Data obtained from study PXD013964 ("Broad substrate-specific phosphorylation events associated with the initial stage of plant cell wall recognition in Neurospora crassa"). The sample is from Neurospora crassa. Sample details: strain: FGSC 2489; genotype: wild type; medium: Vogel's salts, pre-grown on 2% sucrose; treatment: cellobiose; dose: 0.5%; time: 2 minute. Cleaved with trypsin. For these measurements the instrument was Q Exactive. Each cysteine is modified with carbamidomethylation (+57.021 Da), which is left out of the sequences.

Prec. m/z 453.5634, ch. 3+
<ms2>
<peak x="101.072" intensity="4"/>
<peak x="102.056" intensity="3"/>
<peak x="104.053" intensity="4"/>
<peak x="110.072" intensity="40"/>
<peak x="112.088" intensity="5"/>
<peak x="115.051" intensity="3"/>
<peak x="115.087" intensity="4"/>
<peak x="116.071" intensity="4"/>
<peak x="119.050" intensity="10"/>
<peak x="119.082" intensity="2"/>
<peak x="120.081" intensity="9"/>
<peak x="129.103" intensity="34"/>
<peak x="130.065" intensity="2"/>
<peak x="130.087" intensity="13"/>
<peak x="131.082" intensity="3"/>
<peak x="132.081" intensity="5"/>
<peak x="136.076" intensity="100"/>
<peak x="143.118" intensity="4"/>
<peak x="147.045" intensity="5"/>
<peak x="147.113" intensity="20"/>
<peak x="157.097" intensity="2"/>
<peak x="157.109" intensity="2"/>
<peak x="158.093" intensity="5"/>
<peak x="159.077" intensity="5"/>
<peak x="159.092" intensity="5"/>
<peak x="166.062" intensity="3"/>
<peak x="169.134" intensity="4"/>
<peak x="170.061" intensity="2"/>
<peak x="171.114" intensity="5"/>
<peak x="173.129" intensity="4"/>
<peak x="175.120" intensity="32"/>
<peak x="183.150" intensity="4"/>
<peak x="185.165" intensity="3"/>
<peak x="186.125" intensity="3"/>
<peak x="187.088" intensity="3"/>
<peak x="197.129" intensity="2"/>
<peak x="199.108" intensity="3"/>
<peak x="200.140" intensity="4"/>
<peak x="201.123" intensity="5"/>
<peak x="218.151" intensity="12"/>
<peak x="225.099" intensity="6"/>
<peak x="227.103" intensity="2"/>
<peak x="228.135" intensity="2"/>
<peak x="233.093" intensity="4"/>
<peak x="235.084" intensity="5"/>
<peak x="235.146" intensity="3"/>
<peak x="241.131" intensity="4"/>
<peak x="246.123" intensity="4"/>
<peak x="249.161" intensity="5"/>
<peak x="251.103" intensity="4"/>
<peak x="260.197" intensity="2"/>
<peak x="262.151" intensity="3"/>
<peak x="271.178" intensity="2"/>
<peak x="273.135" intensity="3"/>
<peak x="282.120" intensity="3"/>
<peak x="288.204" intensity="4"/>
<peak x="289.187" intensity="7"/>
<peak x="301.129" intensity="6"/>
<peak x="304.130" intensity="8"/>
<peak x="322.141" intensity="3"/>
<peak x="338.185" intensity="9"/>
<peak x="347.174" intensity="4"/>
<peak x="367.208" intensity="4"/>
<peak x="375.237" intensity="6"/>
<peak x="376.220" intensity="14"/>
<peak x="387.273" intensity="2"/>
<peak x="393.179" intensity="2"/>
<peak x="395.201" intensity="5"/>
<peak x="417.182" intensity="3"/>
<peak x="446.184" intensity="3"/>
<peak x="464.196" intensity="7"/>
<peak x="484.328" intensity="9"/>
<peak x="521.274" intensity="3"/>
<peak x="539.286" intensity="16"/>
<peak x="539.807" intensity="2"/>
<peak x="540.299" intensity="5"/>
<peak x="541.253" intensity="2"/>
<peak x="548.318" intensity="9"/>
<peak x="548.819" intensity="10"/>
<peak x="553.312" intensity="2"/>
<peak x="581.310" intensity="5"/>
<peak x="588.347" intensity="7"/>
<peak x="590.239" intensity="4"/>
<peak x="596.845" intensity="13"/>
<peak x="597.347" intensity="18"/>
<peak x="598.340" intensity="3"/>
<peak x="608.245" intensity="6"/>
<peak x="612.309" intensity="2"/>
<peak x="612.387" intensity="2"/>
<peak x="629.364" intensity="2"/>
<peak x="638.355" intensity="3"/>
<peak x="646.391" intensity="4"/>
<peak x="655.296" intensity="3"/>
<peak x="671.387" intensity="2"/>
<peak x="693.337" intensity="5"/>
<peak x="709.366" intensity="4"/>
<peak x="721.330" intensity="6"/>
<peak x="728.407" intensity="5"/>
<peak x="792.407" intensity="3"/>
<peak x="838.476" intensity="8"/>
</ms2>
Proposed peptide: YYHSGIVYSAAK, 0.99
PTMs: none | Formula: C64H91N15O18 | Monoisotopic mass: 1357.6667 Da | Matched intensity: 47% | Bonds covered: 8 of 11
Fragment assignments:
m/z 110.072: H immonium
m/z 129.103: y1-18
m/z 130.087: y1-17
m/z 136.076: Y immonium
m/z 147.113: y1
m/z 200.140: y2-18
m/z 201.123: y2-17
m/z 218.151: y2
m/z 271.178: y3-18
m/z 282.120: internal-HSG
m/z 289.187: y3
m/z 304.130: internal-YSA-18
m/z 322.141: internal-YSA
m/z 376.220: y4
m/z 393.179: internal-YSAA
m/z 446.184: b3-18
m/z 464.196: b3
m/z 521.274: y5-18
m/z 539.286: y5
m/z 590.239: b5-18
m/z 608.245: b5
m/z 638.355: y6
m/z 693.337: a6
m/z 721.330: b6